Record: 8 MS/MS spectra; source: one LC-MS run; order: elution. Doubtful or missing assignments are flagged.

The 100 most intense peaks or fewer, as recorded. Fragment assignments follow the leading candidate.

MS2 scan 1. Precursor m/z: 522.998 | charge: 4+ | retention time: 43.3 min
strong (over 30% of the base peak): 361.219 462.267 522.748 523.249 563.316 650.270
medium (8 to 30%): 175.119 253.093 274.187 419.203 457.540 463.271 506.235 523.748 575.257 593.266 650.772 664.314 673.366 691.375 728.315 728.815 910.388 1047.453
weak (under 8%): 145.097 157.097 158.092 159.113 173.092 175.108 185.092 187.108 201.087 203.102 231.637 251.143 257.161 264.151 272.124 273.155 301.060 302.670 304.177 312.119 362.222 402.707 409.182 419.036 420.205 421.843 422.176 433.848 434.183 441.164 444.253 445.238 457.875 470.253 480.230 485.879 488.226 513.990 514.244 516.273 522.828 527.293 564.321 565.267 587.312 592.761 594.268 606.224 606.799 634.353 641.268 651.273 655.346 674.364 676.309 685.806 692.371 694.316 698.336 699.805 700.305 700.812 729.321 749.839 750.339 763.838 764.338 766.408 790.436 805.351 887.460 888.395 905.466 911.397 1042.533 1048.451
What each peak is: 175.119 = y1 +R; 274.187 = y2 +V; 361.219 = y3 +S; 462.267 = y4 +T; 231.637 = y4^2; 563.316 = y5 +T; 634.353 = y6 +A; 691.375 = y7 +G; 790.436 = y8 +V; 905.466 = y9 +D; 1042.533 = y10 +H; 698.336 = y13^2 +SEH; 304.177 = b2 +RF; 419.203 = b3 +D; 506.235 = b4 +S; 593.266 = b5 +S; 694.316 = b6 +T; 910.388 = b8 +SE; 1047.453 = b9 +H; 592.761 = b10^2 +H; 650.270 = b11^2 +D; 433.848 = b11^3; 699.805 = b12^2 +V; 728.315 = b13^2 +G; 485.879 = b13^3; 763.838 = b14^2 +A; 158.092 = y1-NH3; 257.161 = y2-NH3; 444.253 = y4-H2O; 445.238 = y4-NH3; 273.155 = y5-H2O^2; 673.366 = y7-H2O; 887.460 = y9-H2O; 488.226 = b4-H2O; 575.257 = b5-H2O; 676.309 = b6-H2O; 641.268 = b11-H2O^2; 805.351 = b15-H2O^2; 145.097 = int(AT-CO); 157.097 = int(VG); 159.113 = int(SV-CO); 173.092 = int(AT); 175.108 = int(TT-CO); 185.092 = int(TT-H2O); 187.108 = int(SV); 203.102 = int(TT); 253.093 = int(HD); 272.124 = int(DVG); 409.182 = int(HDVG); 362.222 = y3 13C; 420.205 = b3 13C; 434.183 = b11^3 13C; 463.271 = y4 13C; 564.321 = y5 13C; 594.268 = b5 13C; 650.772 = b11^2 13C; 651.273 = b11^2 13C2; 674.364 = y7-H2O 13C; 700.305 = b12^2 13C; 700.812 = b12^2 13C2; 728.815 = b13^2 13C; 729.321 = b13^2 13C2; 764.338 = b14^2 13C; 911.397 = b8 13C; 1048.451 = b9 13C
What it could be:
1. RFDSSTSEHHDVGATTSVR, probability 99%

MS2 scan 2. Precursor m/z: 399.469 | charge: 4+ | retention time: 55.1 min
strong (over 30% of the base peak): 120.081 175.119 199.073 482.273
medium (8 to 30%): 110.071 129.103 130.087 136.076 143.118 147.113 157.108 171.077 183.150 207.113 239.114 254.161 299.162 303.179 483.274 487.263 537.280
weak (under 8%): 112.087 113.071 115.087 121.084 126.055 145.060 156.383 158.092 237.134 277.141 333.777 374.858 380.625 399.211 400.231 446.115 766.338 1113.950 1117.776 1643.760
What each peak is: 175.119 = y1 +R; 303.179 = y2 +Q; 487.263 = y4 +PS; 254.161 = b2 +RP; 482.273 = b4 +ID; 157.108 = y1-H2O; 158.092 = y1-NH3; 237.134 = b2-NH3; 110.071 = imm H; 112.087 = imm R-NH3; 120.081 = imm F; 121.084 = imm F 13C; 483.274 = b4 13C
What it could be:
1. RPIDVSFHRPSQR, probability 90%

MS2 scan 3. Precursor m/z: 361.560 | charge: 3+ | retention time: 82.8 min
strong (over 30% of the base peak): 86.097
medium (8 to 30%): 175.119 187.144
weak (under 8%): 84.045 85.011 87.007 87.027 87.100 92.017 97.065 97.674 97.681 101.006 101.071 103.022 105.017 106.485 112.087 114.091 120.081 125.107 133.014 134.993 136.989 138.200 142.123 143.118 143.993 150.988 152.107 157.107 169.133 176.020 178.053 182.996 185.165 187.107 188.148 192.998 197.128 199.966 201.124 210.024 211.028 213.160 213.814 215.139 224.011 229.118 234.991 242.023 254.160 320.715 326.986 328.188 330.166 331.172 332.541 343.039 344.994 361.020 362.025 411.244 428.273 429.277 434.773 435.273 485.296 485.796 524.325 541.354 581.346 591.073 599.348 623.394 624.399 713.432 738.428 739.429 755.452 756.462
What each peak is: 175.119 = y1 +R; 428.273 = y3 +PR; 541.354 = y4 +L; 320.715 = y5^2 +V; 755.452 = y6 +D; 434.773 = y7^2 +L; 485.296 = y8^2 +T; 215.139 = b2 +IT; 157.107 = y1-H2O; 411.244 = y3-NH3; 524.325 = y4-NH3; 623.394 = y5-NH3; 738.428 = y6-NH3; 197.128 = b2-H2O; 187.144 = a2; 185.165 = int(VL-CO); 201.124 = int(LD-CO); 213.160 = int(VL); 229.118 = int(LD); 254.160 = int(PR); 328.188 = int(LDV); 330.166 = int(TLD); 86.097 = imm L/I; 112.087 = imm R-NH3; 87.100 = imm L/I 13C; 188.148 = a2 13C; 331.172 = int(TLD) 13C; 429.277 = y3 13C; 435.273 = y7^2 13C; 485.796 = y8^2 13C; 739.429 = y6-NH3 13C; 756.462 = y6 13C
What it could be:
1. ITLDVLPRR, probability 99%

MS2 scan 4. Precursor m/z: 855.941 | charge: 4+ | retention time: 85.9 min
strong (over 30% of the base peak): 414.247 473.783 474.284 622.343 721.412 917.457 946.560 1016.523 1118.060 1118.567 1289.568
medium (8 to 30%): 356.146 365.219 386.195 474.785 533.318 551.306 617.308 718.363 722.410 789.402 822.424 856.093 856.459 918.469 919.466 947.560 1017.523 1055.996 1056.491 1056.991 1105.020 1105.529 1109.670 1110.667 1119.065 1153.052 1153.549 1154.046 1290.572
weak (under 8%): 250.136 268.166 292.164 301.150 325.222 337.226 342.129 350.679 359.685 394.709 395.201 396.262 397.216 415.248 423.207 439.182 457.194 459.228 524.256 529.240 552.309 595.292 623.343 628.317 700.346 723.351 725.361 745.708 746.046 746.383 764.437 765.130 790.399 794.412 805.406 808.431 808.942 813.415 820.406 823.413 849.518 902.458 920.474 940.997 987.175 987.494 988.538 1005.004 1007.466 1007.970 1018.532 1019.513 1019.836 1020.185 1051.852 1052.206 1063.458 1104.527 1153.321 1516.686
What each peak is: 414.247 = y4; 551.306 = y5 +H; 622.343 = y6 +A; 721.412 = y7 +V; 849.518 = y8 +K; 946.560 = y9 +P; 473.783 = y9^2; 808.431 = y15^2; 1005.004 = y18^2 +ETY; 1118.060 = y20^2 +PE; 745.708 = y20^3; 987.175 = y27^3; 1019.513 = y28^3 +P; 1051.852 = y29^3 +P; 813.415 = y30^4 +P; 268.166 = b3 +VAP; 365.219 = b4 +P; 397.216 = y4-NH3; 337.226 = a4; 292.164 = int(PPP); 301.150 = int(TAQ); 325.222 = int(PKV); 342.129 = int(PED); 356.146 = int(PEE); 396.262 = int(PKVA); 423.207 = int(PPPM); 439.182 = int(PEDP); 457.194 = int(PEET); 524.256 = int(PPPMT); 533.318 = int(PKVAH); 595.292 = int(PPPMTA); 628.317 = int(PMTAQV); 415.248 = y4 13C; 474.284 = y9^2 13C; 474.785 = y9^2 13C2; 552.309 = y5 13C; 623.343 = y6 13C; 722.410 = y7 13C; 746.046 = y20^3 13C; 746.383 = y20^3 13C2; 947.560 = y9 13C; 1118.567 = y20^2 13C; 1119.065 = y20^2 13C2
What it could be:
1. VAPPPPPMTAQVPEETYATRPEDPKVAHPAAR, probability 90%

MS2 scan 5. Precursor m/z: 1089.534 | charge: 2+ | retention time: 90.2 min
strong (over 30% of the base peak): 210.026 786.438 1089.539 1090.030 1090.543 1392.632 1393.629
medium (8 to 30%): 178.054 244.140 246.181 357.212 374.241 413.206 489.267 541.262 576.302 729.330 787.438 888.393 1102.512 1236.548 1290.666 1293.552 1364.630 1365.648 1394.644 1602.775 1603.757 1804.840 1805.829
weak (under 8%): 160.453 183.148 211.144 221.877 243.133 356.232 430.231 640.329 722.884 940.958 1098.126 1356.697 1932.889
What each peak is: 246.181 = y2 +VK; 374.241 = y3 +Q; 489.267 = y4 +D; 576.302 = y5 +S; 786.438 = y7 +PL; 1290.666 = y13; 244.140 = b2 +SR; 888.393 = b8; 1236.548 = b12; 1293.552 = b13 +G; 1392.632 = b14 +V; 1602.775 = b16 +PL; 1804.840 = b18 +SD; 1932.889 = b19 +Q; 356.232 = y3-H2O; 357.212 = y3-NH3; 1364.630 = a14; 1089.539 = parent^2; 183.148 = int(PL-CO); 211.144 = int(PL); 413.206 = int(PLSD); 541.262 = int(PLSDQ); 640.329 = int(PLSDQV); 787.438 = y7 13C; 1393.629 = b14 13C; 1394.644 = b14 13C2; 1805.829 = b18 13C
What it could be:
1. SRWGNGTEGYGAGVPLSDQVK, probability 90%

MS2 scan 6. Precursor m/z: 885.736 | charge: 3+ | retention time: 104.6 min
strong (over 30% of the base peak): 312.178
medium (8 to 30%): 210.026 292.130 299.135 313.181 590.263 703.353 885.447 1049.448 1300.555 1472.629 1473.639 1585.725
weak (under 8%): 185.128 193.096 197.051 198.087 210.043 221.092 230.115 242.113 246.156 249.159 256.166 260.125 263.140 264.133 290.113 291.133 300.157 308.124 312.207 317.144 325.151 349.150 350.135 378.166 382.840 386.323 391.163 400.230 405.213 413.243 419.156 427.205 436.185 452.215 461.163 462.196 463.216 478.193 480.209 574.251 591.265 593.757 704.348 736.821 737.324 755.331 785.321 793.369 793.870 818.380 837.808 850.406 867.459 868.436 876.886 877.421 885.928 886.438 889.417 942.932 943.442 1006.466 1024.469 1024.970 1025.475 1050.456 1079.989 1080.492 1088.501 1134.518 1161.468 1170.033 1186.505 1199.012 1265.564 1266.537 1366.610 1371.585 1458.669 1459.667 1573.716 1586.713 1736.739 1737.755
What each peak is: 312.178 = y2 +HR; 427.205 = y3 +D; 590.263 = y4 +Y; 703.353 = y5 +L; 818.380 = y6 +D; 889.417 = y7 +A; 1049.448 = y8 +C[Carbamidomethyl]; 1186.505 = y9 +H; 593.757 = y9^2; 1300.555 = y10 +N; 1371.585 = y11 +A; 1472.629 = y12 +T; 736.821 = y12^2; 1585.725 = y13 +I; 793.369 = y13^2; 942.932 = y16^2 +DAI; 1024.469 = y17^2 +Y; 1088.501 = y18^2 +Q; 1170.033 = y19^2 +Y; 260.125 = b3 +TAS; 317.144 = b4 +G; 480.209 = b5 +Y; 1079.989 = y18-NH3^2; 242.113 = b3-H2O; 299.135 = b4-H2O; 462.196 = b5-H2O; 452.215 = a5; 185.128 = int(AI); 193.096 = int(GY-CO); 221.092 = int(GY); 264.133 = int(YQ-CO); 290.113 = int(SGY-H2O); 292.130 = int(YQ); 300.157 = int(DAI); 308.124 = int(SGY); 349.150 = int(GYQ); 350.135 = int(YDA); 436.185 = int(SGYQ); 463.216 = int(YDAI); 478.193 = int(QYDA); 313.181 = y2 13C; 591.265 = y4 13C; 737.324 = y12^2 13C; 793.870 = y13^2 13C; 1024.970 = y17^2 13C; 1025.475 = y17^2 13C2; 1050.456 = y8 13C; 1080.492 = y18-NH3^2 13C; 1473.639 = y12 13C
What it could be:
1. TASGYQYDAIITANHC[Carbamidomethyl]ADLYDHR, probability 99%

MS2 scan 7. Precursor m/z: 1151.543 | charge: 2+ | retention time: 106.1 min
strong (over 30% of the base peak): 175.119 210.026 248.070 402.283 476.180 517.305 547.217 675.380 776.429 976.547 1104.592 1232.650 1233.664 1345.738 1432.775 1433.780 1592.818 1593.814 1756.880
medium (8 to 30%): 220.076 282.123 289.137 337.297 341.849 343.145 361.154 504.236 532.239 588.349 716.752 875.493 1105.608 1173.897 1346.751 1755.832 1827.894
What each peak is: 175.119 = y1 +R; 402.283 = y3 +VK; 517.305 = y4 +D; 588.349 = y5 +A; 675.380 = y6 +S; 776.429 = y7 +T; 875.493 = y8 +V; 976.547 = y9 +T; 1104.592 = y10 +Q; 1232.650 = y11 +Q; 1345.738 = y12 +L; 1432.775 = y13 +S; 1592.818 = y14 +C[Carbamidomethyl]; 248.070 = b2 +C[Carbamidomethyl]S; 361.154 = b3 +L; 476.180 = b4 +D; 547.217 = b5 +A; 343.145 = b3-H2O; 220.076 = a2; 1233.664 = y11 13C; 1346.751 = y12 13C; 1433.780 = y13 13C; 1593.814 = y14 13C
What it could be:
1. C[Carbamidomethyl]SLDAYC[Carbamidomethyl]SLQQTVTSADVKR, probability 99%

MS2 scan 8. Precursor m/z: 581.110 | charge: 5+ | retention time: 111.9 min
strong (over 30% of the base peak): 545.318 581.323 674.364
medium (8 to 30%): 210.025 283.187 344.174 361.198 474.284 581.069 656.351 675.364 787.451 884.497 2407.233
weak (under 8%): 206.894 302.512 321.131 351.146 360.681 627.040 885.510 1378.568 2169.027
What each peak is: 361.198 = y2 +WR; 474.284 = y3 +L; 545.318 = y4 +A; 674.364 = y5 +E; 787.451 = y6 +I; 884.497 = y7 +P; 344.174 = y2-NH3; 656.351 = y5-H2O; 675.364 = y5 13C
What it could be:
1. DRHSGVATVGRPRPPSSYPPIEALWR, probability 60%
2. other, probability 40%

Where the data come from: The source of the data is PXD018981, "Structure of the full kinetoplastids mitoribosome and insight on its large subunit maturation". Organisms in this study: Leishmania tarentolae and Trypanosoma cruzi cruzi. Enzyme used for proteolysis: trypsin. Data were collected with HCD fragmentation on Q Exactive.